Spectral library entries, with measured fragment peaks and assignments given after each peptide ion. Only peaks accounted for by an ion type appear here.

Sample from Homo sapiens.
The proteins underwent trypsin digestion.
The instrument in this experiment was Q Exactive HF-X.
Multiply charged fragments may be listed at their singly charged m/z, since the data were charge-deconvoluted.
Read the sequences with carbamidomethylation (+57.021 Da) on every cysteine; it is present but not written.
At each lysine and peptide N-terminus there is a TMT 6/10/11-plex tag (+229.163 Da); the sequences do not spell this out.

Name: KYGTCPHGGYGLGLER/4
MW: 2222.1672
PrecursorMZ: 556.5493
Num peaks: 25
102.055 7 Imm-E
110.071 42 Imm-H
133.043 18 Imm-C(cam)
136.076 22 Imm-Y
158.093 7 y1-NH3
175.119 40 y1
230.170 50 cleaved tag
474.266 9 y4
644.372 19 y6
807.436 8 y7
807.513 11 b3
864.458 19 y8
880.565 22 a4
890.548 9 b4-H2O
908.560 50 b4
921.479 66 y9
1040.596 76 a5
1050.579 6 b5-H2O
1058.537 13 y10
1068.592 100 b5
1274.709 91 a7
1302.704 11 b7
1359.726 18 b8
1416.744 21 b9
1636.831 19 b11
Probability correct: 99%

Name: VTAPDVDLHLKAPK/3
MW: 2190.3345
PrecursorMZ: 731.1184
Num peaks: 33
110.071 26 Imm-H
213.087 2 int PD
230.170 72 cleaved tag
251.151 2 int LH
301.243 12 a1
329.238 18 b1
376.276 21 y1
427.183 5 int PDVD
429.303 3 int KA
430.287 16 b2
473.329 48 y2
483.312 3 b3-H2O
501.324 24 b3
544.365 20 y3
713.405 16 b5
812.474 3 b6
901.624 17 y4
927.499 31 b7
1014.709 21 y5
1040.583 14 b8
1149.641 3 a9
1151.768 20 y6
1177.642 12 b9
1264.852 40 y7
1290.729 3 b10
1379.876 4 y8
1478.947 11 y9
1647.986 12 b11
1691.027 19 y11
1719.022 9 b12
1762.064 6 y12
1863.114 10 y13
2191.346 100 precursor
Probability correct: 99%

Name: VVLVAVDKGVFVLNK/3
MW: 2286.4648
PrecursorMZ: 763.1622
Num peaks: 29
120.081 19 Imm-F
230.170 66 cleaved tag
301.244 13 a1
329.239 25 b1
376.276 21 y1
428.307 21 b2
490.319 8 y2
541.392 19 b3
603.404 11 y3
640.460 12 b4
702.472 7 y4
711.498 9 b5
810.566 4 b6
849.541 7 y5
925.593 9 b7
1005.630 7 y7
1282.852 3 b8
1339.873 7 b9
1362.889 32 y8
1410.950 5 a10
1438.942 9 b10
1477.918 4 y9
1586.012 9 b11
1648.022 10 y11
1685.079 6 b12
1747.088 6 y12
1860.175 9 y13
1959.241 12 y14
2287.479 100 precursor
Probability correct: 99%

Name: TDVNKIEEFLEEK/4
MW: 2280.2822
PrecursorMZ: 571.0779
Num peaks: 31
102.055 10 Imm-E
120.081 41 Imm-F
215.139 4 int IE-CO
230.170 31 cleaved tag
231.098 2 int EE-CO
241.082 4 int EE-H2O
243.134 5 int IE
244.158 3 y2-H2O^2+
259.093 3 int EE
331.218 1 b1
376.276 40 y1
446.245 13 b2
472.310 3 int NK
505.319 31 y2
545.313 4 b3
616.349 8 y3-H2O
634.361 41 y3
659.355 2 b4
747.445 6 y4
988.619 12 a5
1016.614 63 b5
1101.705 11 a6
1129.698 28 b6
1230.745 4 a7
1258.741 46 b7
1359.789 26 a8
1369.770 2 b8-H2O
1387.784 100 b8
1506.858 22 a9
1534.852 29 b9
1647.936 2 b10
Probability correct: 99%

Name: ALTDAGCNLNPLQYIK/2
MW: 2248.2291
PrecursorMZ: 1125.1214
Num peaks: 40
101.071 5 Imm-Q
136.076 3 Imm-Y
183.149 9 int PL-CO
211.144 6 int PL
230.170 100 cleaved tag
273.212 16 a1
301.207 51 b1
325.187 4 int LNP
339.203 18 int PLQ
376.276 97 y1
386.297 9 a2
414.291 32 b2
487.343 4 a3
489.360 35 y2
502.267 8 int PLQY
515.340 17 b3
630.366 99 b4
652.424 54 y3
701.403 25 b5
758.425 19 b6
763.457 10 y4-NH3
780.483 23 y4
890.461 7 a7
893.565 4 y5
918.455 13 b7
973.594 3 y6-NH3
990.619 79 y6
1004.501 6 a8
1032.498 48 b8
1104.660 18 y7
1117.590 10 a9
1145.584 36 b9
1231.627 6 a10
1241.617 3 b10-H2O
1242.601 9 b10-NH3
1259.624 77 b10
1331.783 5 y9
1491.815 6 y10
1597.814 7 b13
1619.880 8 y12
Probability correct: 99%